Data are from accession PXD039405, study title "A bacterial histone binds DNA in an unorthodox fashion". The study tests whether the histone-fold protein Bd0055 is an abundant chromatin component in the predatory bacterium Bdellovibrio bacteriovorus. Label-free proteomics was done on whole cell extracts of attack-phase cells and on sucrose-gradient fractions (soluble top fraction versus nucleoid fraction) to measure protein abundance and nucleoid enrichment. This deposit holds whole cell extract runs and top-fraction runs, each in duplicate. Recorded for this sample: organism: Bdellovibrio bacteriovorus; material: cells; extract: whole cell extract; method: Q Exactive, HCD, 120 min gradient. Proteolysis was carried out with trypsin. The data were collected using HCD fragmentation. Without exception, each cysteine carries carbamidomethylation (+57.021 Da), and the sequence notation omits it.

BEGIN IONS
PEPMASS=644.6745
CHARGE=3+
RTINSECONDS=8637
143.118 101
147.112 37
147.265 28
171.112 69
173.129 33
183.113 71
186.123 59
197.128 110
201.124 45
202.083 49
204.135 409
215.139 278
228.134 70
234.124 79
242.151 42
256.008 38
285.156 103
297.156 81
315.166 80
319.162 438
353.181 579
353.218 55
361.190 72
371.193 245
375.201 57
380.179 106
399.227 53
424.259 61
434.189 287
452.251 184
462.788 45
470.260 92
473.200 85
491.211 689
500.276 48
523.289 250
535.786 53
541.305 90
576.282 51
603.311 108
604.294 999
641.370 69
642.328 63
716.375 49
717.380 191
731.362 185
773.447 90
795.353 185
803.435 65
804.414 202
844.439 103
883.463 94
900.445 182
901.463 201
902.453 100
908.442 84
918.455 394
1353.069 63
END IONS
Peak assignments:
mz,ion
604.294,y6
491.211,y5
353.181,b3-H2O
319.162,y3
204.135,y2
918.455,y9
434.189,y4
215.139,a2
523.289,b5-H2O
371.193,b3
804.414,y8
717.380,y7
452.251,b4-H2O
900.445,y9-H2O
285.156,int. AVN
143.118,int. VA-CO
883.463,b8-H2O
470.260,b4
473.200,y5-H2O
297.156,int. LNS-H2O
315.166,int. LNS
361.190,int. VNF
183.113,int. SI-H2O
228.134,int. QV
171.112,int. VA
186.123,y2-H2O
375.201,int. NFL
399.227,int. ILGN[+0.9840]
202.083,int. NS
201.124,int. SI
242.151,int. LQ
147.112,y1
173.129,int. SI-CO
Match: ELQVAVNFLNSILGN[+0.9840]DGK - almost certain, 99%
Calculated monoisotopic mass: 1931.0000 Da | Error: +0.9 ppm | Matched intensity: 76% | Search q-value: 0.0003 | Precursor neutral mass: 1931.002 Da | Stretches of unproven order: E1-Q3, A5-L9